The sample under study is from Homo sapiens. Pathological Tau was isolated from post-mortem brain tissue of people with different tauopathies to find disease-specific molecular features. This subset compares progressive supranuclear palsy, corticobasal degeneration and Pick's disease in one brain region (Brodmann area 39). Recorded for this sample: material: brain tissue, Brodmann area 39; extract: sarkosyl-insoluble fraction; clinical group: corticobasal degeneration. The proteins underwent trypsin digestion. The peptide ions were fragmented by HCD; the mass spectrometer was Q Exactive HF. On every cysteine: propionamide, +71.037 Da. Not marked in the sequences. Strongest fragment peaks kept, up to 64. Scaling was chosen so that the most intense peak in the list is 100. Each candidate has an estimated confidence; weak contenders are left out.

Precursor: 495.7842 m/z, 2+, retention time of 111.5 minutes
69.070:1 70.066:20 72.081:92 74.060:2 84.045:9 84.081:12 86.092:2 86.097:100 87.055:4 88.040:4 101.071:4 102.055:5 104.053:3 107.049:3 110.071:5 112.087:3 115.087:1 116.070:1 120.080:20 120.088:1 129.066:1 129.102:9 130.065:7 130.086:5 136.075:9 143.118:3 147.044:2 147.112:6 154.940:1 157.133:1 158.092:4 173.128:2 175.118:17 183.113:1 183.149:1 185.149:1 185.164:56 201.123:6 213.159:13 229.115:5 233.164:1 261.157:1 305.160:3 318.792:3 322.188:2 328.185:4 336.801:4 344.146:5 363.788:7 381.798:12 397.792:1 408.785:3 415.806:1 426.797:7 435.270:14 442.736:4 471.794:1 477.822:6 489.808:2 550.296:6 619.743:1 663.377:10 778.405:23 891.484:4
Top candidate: VLDLDLFR - 99%
Modifications: none | Precursor error: -0.7 ppm | Share of listed intensity explained: 69% | Backbone bonds with an ion: 7 of 7 | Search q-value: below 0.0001 | Measured neutral mass: 989.554 Da | Residues whose order the peaks leave open: none
Fragment annotation: 86.097 = immonium L/I, 72.081 = immonium V, 185.164 = a(2), 778.405 = y(6), 120.080 = immonium F, 175.118 = y(1), 435.270 = y(3), 213.159 = b(2), 663.377 = y(5), 550.296 = y(4), 201.123 = internal LD-CO, 229.115 = internal LD, 344.146 = internal DLD, 88.040 = immonium D, 328.185 = b(3), 158.092 = y(1)-NH3, 891.484 = y(7), 112.087 = immonium R-NH3, 305.160 = y(2)-NH3, 322.188 = y(2), 233.164 = internal LF-CO, 261.157 = internal LF